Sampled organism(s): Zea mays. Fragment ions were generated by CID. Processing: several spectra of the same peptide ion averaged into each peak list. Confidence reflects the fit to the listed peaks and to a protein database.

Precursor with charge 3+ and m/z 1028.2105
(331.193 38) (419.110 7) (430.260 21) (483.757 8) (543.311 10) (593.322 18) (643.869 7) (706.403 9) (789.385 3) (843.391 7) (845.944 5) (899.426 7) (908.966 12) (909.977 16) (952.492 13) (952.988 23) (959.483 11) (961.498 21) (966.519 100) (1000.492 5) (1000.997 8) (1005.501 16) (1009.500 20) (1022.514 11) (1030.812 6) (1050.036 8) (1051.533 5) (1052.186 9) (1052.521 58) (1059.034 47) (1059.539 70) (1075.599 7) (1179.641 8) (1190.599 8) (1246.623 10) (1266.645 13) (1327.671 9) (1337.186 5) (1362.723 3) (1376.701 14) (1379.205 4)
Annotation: y3 +PSK 331.193; y4 +V 430.260; y5 +Y 593.322; y6 +I 706.403; y8 +PY 966.519; y8++ 483.757; y11 +SNV 1266.645; y15++ 899.426; y25+++ 961.498; b10 1075.599; b16++ 908.966; b17++ +S 952.492; b18++ +N 1009.500; b19++ +V 1059.034; b24++ 1376.701; y23-H2O++ 1327.671; b18-H2O++ 1000.492; b18-NH3++ 1000.997; b19-H2O++ 1050.036; precursor-NH3+++ 1022.514; internal C(cam)EE 419.110; b17++ isotope 952.988; b19++ isotope 1059.539
Best candidate: ISPIDVITHVPILC(cam)EESNVPYIYVPSK (probable)
Mods: carbamidomethylation on C14
Theoretical neutral mass: 3081.6097 Da
Explained intensity: 72%
Cleavages seen: 11 of 26
Residues the ladder does not order: I1-S2, P3-V10, P11-I12, L13-E16, P20-Y21, P25-K27